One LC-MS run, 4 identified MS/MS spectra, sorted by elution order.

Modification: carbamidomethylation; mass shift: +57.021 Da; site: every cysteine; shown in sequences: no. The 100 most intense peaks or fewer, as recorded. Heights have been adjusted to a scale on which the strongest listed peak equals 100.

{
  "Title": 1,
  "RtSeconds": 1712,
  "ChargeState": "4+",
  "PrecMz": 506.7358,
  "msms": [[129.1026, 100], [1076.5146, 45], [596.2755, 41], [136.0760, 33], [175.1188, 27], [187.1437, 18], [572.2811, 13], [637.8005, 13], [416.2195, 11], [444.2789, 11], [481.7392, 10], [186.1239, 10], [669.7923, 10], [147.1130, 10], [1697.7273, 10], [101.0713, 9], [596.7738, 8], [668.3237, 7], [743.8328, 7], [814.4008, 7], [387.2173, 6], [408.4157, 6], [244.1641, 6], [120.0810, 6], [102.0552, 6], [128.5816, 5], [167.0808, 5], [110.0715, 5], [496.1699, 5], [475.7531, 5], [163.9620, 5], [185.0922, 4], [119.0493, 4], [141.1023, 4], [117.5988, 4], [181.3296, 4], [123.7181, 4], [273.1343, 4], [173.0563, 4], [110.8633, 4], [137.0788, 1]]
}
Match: GKDGVGATM(ox)DNMELERER, 0.90
Elemental formula: C79H134N26O32S2
Calculated mass: 2022.9099 Da
Backbone bonds with an ion: 7 of 17
Labelled peaks:
y8 1076.5146
y9^2 596.2755
y1 175.1188
y4-17 572.2811
y6^2 416.2195
y7^2 481.7392
b2 186.1239
y10^2 669.7923
y9^2+i 596.7738
y6-17 814.4008
imm E 102.0552

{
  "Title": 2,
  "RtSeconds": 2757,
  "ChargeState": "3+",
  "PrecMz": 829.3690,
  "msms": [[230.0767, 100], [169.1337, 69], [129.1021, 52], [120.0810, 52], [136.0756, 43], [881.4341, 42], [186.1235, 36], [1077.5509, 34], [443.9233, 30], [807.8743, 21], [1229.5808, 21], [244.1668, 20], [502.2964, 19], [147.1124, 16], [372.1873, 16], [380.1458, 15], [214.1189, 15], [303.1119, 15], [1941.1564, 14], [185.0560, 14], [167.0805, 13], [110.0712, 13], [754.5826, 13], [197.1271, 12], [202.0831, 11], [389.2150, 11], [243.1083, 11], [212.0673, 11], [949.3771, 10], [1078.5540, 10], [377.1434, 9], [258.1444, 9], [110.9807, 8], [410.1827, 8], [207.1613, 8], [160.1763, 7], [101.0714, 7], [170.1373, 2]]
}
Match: DNFYGQHSPDTM(ox)PVSYELNQK, 0.90
Elemental formula: C108H156N28O38S
Calculated mass: 2485.0856 Da
Backbone bonds with an ion: 8 of 20
Labelled peaks:
b2 230.0767
PV-28 internal 169.1337
y1-18 129.1021
imm F 120.0810
imm Y 136.0756
y7 881.4341
y9 1077.5509
y4 502.2964
y1 147.1124
y3-17 372.1873
SYE internal 380.1458
imm H 110.0712
PV internal 197.1271
a2 202.0831
y3 389.2150
NQ internal 243.1083
b2-18 212.0673
b8 949.3771
y9+i 1078.5540
b3 377.1434
y2-17 258.1444
imm Q 101.0714
PV-28 internal+i 170.1373

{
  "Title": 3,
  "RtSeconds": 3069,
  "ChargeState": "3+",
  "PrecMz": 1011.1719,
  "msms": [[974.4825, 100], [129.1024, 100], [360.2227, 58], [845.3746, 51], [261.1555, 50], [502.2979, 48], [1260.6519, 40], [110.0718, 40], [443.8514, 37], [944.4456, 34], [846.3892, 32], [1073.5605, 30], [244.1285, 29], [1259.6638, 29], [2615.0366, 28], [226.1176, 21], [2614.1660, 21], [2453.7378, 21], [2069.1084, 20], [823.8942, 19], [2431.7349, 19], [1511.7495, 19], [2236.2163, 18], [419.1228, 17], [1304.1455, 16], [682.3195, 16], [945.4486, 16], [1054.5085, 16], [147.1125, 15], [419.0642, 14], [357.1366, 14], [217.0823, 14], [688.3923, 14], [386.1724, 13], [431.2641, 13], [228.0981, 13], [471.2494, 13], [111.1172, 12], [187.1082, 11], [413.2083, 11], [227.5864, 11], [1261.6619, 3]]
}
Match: GTSEVAHYVADATDKGAVSVVGGGDSVAAVNK, 0.90
Elemental formula: C128H207N37O48
Calculated mass: 3030.4894 Da
Backbone bonds with an ion: 12 of 31
Labelled peaks:
y11 974.4825
y1-18 129.1024
y3 360.2227
b8 845.3746
y2 261.1555
y5 502.2979
imm H 110.0718
b9 944.4456
y12 1073.5605
y2-17 244.1285
y14 1259.6638
b7 682.3195
b9+i 945.4486
y1 147.1125
b4-18 357.1366
SE internal 217.0823
y7 688.3923
y4 431.2641
b3-18 228.0981
VS internal 187.1082

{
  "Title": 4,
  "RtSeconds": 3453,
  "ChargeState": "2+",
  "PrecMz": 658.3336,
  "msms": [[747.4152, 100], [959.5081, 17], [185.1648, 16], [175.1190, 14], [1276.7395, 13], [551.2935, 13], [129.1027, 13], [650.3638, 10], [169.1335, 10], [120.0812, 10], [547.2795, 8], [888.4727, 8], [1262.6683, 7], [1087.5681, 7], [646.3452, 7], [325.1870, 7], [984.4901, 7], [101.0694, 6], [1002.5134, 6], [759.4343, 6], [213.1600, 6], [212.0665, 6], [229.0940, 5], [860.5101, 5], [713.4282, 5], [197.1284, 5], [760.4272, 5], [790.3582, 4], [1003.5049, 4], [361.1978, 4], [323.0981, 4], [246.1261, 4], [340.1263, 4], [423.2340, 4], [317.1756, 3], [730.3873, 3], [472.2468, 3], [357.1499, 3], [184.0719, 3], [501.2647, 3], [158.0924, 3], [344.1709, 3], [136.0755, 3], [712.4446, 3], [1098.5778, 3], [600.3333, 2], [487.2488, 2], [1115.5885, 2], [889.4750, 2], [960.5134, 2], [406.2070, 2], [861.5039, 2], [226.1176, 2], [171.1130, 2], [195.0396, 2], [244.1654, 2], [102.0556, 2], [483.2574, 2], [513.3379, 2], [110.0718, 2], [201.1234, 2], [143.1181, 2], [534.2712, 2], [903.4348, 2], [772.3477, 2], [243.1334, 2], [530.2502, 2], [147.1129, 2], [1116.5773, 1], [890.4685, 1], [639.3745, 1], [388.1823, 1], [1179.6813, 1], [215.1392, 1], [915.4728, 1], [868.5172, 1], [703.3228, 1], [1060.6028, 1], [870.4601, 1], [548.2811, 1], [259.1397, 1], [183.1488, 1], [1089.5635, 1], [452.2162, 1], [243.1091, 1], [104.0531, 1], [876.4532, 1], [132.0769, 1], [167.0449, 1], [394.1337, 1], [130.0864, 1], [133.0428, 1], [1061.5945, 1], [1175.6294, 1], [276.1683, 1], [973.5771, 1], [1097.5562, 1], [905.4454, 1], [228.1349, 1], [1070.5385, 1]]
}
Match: NNQAEIVWWR, 0.99
Elemental formula: C60H86N18O16
Calculated mass: 1314.6469 Da
Backbone bonds with an ion: 8 of 9
Labelled peaks:
y7 959.5081
y1 175.1190
y3 547.2795
y6 888.4727
y8 1087.5681
y4 646.3452
imm Q 101.0694
y5 759.4343
b2-17 212.0665
b2 229.0940
y2 361.1978
b3-17 340.1263
b3 357.1499
y1-17 158.0924
y2-17 344.1709
y6+i 889.4750
y7+i 960.5134
imm E 102.0556
y3-17 530.2502
y6-18 870.4601
y3+i 548.2811
y8-17 1070.5385
Probable second peptide in the scan: IVSGDKISDSIIPVQFTR (3+), giving b2 213.1600, y2 276.1683, y3 423.2340, y4 551.2935, b6 600.3333, y5 650.3638, y6 747.4152, b9 915.4728, y8 973.5771, b10 1002.5134, b11 1115.5885, y11 1262.6683

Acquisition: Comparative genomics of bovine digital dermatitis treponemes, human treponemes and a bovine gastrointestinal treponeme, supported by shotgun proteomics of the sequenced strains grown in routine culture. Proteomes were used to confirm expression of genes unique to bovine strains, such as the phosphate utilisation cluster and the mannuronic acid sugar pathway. Conditions of this sample: material: cell pellet. Digest: trypsin. Run on Q Exactive.